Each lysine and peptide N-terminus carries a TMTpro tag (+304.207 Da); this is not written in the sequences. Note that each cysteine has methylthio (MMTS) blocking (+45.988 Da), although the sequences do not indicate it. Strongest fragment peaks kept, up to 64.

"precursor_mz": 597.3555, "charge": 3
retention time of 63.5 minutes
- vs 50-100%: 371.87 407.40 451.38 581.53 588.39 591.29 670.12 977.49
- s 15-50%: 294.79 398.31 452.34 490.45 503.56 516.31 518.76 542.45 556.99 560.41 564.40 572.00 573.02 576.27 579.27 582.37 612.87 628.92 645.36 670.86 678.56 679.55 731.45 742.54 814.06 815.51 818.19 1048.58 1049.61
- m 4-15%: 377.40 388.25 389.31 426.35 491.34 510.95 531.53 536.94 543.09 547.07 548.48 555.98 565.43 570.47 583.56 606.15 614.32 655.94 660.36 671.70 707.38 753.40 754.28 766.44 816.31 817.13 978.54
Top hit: VITLMDAPGHK (confident)
Mods: only the fixed ones | Formula: C68[13C]14H138N16[15N]4O21S | Theoretical neutral mass: 1789.0417 Da | Precursor mass error: +1.6 ppm | Share of listed intensity explained: 45% | Bonds covered: 6 of 10 | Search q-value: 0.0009 | Species: Homo sapiens | Precursor neutral mass: 1789.045 Da | Order taken from the database: V1-L4, M5-D6
Annotated peaks:
451.38  y1
588.39  y2
645.36  y3
742.54  y4
371.87  y4^2+
407.40  y5^2+
731.45  b4
977.49  b6
1048.58  b7
670.12  b10^2+
591.29  parent-H2O^3+
452.34  y1 13C
978.54  b6 13C
1049.61  b7 13C

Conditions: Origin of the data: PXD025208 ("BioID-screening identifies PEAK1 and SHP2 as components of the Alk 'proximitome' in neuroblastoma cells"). The sample analysed here came from Homo sapiens. Sample details: strain: neuroblastoma cell line expressing inducible ALK-BirA*; material: cells; extract: streptavidin pull-down of biotinylated proteins. Cleavage enzyme: trypsin. The spectra come from Orbitrap Fusion Lumos, and fragmentation was by CID. Low-resolution MS/MS; allow 0.5 m/z on fragment masses.